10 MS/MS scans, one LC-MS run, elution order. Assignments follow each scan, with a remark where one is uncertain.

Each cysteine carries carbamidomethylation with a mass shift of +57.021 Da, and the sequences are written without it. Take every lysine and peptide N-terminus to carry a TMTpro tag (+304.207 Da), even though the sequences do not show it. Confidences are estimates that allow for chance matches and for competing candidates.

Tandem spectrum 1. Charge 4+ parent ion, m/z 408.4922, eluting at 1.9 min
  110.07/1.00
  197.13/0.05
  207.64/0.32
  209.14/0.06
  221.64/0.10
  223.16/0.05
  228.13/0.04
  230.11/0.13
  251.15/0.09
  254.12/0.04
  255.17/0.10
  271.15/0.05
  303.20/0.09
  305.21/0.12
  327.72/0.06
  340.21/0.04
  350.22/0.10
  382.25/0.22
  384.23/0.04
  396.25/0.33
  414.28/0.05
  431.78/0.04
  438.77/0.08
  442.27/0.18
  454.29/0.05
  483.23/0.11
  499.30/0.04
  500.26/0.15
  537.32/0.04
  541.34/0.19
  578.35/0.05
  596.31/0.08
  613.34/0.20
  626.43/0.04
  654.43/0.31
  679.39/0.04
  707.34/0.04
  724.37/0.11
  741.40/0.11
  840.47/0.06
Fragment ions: 230.11 y2+ +PN, 500.26 y4+ +NR, 613.34 y5+ +L, 741.40 y6+ +Q, 840.47 y7+ +V, 442.27 b1+ +H, 221.64 b1++, 541.34 b2+ +V, 654.43 b3+ +L, 327.72 b3++, 396.25 b4++ +H, 340.21 b6+++ +VQ, 483.23 y4-NH3+, 596.31 y5-NH3+, 724.37 y6-NH3+, 414.28 a1+, 626.43 a3+, 223.16 internal-LH-CO, 228.13 internal-VQ, 251.15 internal-LH, 271.15 internal-NR, 350.22 internal-VLH, 384.23 internal-LNR, 110.07 imm(H), 305.21 cleaved tag
Call: HVLHVQLNRPN (very strong)

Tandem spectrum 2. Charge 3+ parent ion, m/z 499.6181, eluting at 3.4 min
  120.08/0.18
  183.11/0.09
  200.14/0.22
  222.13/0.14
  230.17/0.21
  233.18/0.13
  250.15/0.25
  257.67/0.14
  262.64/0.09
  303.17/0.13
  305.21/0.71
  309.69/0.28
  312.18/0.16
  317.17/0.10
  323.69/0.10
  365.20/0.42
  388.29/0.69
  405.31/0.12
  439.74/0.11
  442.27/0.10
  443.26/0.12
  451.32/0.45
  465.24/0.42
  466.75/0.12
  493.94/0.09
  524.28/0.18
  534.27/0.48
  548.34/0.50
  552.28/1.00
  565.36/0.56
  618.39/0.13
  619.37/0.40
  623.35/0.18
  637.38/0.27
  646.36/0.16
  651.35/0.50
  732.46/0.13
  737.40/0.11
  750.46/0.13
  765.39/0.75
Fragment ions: 451.32 y1+ +K, 548.34 y2+ +N(-nh3), 619.37 y3+ +A, 732.46 y4+ +L, 465.24 b1+ +C, 552.28 b2+ +S, 651.35 b3+ +V, 765.39 b4+ +N, 534.27 b2-H2O+, 524.28 a2+, 623.35 a3+, 493.94 prec-NH3+++, 305.21 cleaved tag
Call: CSVNLAN(-nh3)K (moderate)

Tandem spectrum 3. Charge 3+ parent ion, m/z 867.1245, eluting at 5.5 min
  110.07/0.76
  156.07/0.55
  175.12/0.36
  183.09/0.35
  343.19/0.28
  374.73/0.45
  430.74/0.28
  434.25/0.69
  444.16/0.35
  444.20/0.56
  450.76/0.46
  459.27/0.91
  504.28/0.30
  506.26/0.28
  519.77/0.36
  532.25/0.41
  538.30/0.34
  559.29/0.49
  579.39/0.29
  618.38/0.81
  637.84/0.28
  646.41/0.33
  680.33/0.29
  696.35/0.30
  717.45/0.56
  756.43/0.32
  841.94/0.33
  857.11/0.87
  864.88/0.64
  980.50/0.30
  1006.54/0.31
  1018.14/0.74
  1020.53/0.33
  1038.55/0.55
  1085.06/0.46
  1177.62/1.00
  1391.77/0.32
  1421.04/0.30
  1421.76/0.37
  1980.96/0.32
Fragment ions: 175.12 y1+ +R, 559.29 y5+, 696.35 y6+ +H, 1038.55 y9+ +QTL, 519.77 y9++, 637.84 y11++ +VH, 1421.76 y12+ +F, 1980.96 y17+, 434.25 b1+ +E, 618.38 b3+ +AI, 717.45 b4+ +V, 1177.62 b8+, 1020.53 b15++, 343.19 internal-QTL, 110.07 imm(H)
Call: EAIVNSCVFVHQTLHQANAR at M+1 (strong)

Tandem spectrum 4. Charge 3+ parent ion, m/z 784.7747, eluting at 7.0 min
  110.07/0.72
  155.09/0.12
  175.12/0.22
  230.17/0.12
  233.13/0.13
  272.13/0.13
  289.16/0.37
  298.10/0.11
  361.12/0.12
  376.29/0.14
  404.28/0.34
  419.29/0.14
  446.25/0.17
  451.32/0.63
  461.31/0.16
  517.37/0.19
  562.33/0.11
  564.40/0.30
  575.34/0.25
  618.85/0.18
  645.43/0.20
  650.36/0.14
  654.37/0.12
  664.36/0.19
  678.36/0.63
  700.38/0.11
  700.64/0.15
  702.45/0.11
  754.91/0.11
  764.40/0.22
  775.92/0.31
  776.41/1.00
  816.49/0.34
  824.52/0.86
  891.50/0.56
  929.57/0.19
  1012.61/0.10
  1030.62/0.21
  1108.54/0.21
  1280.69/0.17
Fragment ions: 451.32 y1+ +K, 564.40 y2+ +I, 824.52 y4+ +PY, 404.28 b1+ +V, 517.37 b2+ +L, 645.43 b3+ +Q, 702.45 b4+ +G, 816.49 b5+ +N, 929.57 b6+ +I, 1030.62 b7+ +T, 664.36 b9++ +HC, 764.40 b11++ +AE, 1012.61 b7-H2O+, 575.34 b8-H2O++, 376.29 a1+, 298.10 internal-HC, 361.12 internal-CAE, 110.07 imm(H)
Call: VLQGNITHCAEPYIK at M+1 (very strong)

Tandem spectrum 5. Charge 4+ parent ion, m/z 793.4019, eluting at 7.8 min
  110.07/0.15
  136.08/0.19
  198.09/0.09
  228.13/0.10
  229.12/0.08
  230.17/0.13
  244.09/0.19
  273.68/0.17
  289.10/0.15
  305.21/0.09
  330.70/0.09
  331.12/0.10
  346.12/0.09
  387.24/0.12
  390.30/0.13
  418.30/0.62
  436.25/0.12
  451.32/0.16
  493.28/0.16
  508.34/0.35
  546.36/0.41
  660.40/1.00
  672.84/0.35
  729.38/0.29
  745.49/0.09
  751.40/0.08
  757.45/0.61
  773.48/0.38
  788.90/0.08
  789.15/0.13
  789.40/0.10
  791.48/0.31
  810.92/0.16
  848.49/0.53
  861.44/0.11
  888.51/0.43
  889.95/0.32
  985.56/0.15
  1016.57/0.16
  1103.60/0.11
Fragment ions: 451.32 y1+ +K, 508.34 y2+ +G, 791.48 y4+ +PW, 848.49 y5+ +G, 985.56 y6+ +H, 493.28 y6++, 672.84 y9++ +CQA, 729.38 y10++ +I, 810.92 y11++ +Y, 861.44 y12++ +T, 889.95 y13++ +G, 418.30 b1+ +I, 546.36 b2+ +Q, 660.40 b3+ +N, 773.48 b4+ +L, 888.51 b5+ +D, 1016.57 b6+ +Q, 1103.60 b7+ +S, 390.30 a1+, 745.49 a4+, 788.90 prec-NH3++++, 228.13 internal-NL, 229.12 internal-LD, 244.09 internal-DQ, 289.10 internal-CQ, 331.12 internal-DQS, 346.12 internal-CQG, 110.07 imm(H), 136.08 imm(Y), 305.21 cleaved tag, 789.15 prec-NH3++++ 13C, 789.40 prec-NH3++++ 13C2
Call: IQNLDQSCQGTYICQAHGPWGK at M+1 (very strong)

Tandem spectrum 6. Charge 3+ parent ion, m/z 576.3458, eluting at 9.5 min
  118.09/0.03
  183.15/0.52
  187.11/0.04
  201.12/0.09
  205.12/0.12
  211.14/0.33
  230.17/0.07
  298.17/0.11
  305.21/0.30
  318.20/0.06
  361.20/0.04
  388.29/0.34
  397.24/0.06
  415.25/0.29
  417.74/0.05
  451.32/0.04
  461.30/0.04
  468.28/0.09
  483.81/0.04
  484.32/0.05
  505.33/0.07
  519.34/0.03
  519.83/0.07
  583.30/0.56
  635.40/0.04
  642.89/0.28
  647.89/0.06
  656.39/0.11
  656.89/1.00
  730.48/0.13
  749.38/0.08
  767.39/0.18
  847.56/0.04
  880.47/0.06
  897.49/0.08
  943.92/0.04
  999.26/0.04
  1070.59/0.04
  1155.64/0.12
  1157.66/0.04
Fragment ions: 118.09 y1+ +V, 205.12 y2+ +S, 318.20 y3+ +L, 415.25 y4+ +P, 847.56 y5+ +K, 468.28 b1+ +Y, 583.30 b2+ +D, 767.39 b4+ +PS, 880.47 b5+ +L, 656.89 b6++ +K, 187.11 y2-H2O+, 397.24 y4-H2O+, 749.38 b4-H2O+, 647.89 b6-H2O++, 183.15 internal-PL-CO, 201.12 internal-SL, 211.14 internal-PL, 298.17 internal-PSL, 730.48 internal-PSLK, 305.21 cleaved tag
Call: YDPSLKPLSV (very strong)

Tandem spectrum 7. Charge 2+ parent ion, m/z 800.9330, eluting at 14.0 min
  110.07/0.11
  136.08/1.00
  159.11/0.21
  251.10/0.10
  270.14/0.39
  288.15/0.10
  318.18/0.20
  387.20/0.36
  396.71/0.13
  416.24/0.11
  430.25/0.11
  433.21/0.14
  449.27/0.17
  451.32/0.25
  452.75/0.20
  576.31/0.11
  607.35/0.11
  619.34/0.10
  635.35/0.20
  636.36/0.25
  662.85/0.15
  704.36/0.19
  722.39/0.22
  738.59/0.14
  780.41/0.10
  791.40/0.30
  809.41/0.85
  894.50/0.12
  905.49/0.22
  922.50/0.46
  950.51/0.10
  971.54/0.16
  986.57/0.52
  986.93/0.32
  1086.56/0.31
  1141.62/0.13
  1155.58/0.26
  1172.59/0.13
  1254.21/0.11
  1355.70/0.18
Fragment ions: 449.27 b2+ +SG, 635.35 b3+ +W, 722.39 b4+ +S, 809.41 b5+ +S, 922.50 b6+ +I, 1172.59 b8+ +YS, 704.36 b4-H2O+, 791.40 b5-H2O+, 607.35 a3+, 270.14 internal-SSI-H2O, 288.15 internal-SSI, 136.08 imm(Y)
Call: SGWSSIYSVTIP (very strong)

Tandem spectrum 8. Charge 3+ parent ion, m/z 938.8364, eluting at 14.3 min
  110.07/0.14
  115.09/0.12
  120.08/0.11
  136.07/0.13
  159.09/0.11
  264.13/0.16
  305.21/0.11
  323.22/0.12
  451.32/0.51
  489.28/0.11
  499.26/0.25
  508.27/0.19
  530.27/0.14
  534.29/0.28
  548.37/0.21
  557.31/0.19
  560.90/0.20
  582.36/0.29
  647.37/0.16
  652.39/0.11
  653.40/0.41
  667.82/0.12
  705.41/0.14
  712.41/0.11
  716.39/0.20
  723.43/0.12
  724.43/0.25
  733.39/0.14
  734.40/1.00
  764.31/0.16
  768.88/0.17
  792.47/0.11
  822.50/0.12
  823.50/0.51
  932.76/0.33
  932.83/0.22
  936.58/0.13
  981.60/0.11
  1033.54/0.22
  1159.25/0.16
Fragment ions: 451.32 y1+ +K, 582.36 y2+ +M, 653.40 y3+ +A, 724.43 y4+ +A, 823.50 y5+ +V, 936.58 y6+ +I, 534.29 b2+ +ND, 647.37 b3+ +L, 734.40 b4+ +S, 1033.54 b7+ +PTT, 716.39 b4-H2O+, 932.83 prec-H2O+++, 530.27 internal-PTTVM, 305.21 cleaved tag
Call: NDLSPTTVMSEGARN(deam)IVAAMK (strong)

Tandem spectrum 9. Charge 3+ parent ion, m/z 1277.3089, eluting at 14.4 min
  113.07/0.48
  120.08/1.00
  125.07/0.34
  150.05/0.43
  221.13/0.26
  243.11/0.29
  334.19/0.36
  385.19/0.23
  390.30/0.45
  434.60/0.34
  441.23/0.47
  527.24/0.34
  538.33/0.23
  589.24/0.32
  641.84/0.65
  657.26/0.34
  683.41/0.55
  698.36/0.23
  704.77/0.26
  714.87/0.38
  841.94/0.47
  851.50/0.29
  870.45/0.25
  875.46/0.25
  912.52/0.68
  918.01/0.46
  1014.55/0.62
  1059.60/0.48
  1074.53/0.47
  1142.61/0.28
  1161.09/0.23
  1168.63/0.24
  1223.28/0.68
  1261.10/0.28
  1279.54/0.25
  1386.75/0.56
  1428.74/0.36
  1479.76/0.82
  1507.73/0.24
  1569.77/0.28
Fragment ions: 912.52 y9+, 1059.60 y10+ +F, 1386.75 y13+ +PET, 841.94 y16++ +PAQ, 851.50 b5+, 1014.55 b6+ +Y, 1428.74 b10+, 1142.61 y11-H2O+, 1168.63 b8-H2O+, 120.08 imm(F)
Call: SFQALYTANQMVNVCDPAQPETFPVAQALASR at M+1 (weak)

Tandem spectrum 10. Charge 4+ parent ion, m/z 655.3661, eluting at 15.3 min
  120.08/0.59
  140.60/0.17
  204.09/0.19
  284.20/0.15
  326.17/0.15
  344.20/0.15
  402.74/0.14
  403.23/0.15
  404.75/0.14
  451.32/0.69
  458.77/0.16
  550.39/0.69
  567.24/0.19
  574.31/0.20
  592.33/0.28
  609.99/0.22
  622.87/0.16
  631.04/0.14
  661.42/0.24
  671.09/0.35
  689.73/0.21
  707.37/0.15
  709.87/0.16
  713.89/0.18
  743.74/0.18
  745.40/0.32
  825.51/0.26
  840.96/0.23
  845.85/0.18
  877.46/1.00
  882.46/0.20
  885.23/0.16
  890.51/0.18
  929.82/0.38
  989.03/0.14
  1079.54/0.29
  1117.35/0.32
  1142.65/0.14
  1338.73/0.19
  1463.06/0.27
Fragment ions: 451.32 y1+ +K, 550.39 y2+ +V, 825.51 y4+ +FQ, 592.33 b3+ +EGT, 877.46 b6+ +IGD, 1079.54 b8+ +MA, 661.42 y3-NH3+, 404.75 y4-NH3++, 574.31 b3-H2O+, 284.20 internal-ILG, 120.08 imm(F)
Call: EGTIGDMAILGITESFQVK at M+1 (strong)

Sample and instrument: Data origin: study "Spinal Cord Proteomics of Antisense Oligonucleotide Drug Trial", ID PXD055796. Origin (species): Homo sapiens. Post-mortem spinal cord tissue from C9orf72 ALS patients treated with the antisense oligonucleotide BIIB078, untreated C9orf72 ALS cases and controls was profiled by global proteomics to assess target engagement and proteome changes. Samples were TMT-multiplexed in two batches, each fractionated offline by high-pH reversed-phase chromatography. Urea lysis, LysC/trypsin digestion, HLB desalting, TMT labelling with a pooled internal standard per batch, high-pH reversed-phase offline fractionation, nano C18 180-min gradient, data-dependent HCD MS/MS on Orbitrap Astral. Sample details: run type: fraction series; material: spinal cord tissue; extract: high-pH reversed-phase peptide fraction; fraction: 05. Proteolysis: trypsin. Acquired on Orbitrap Astral with HCD.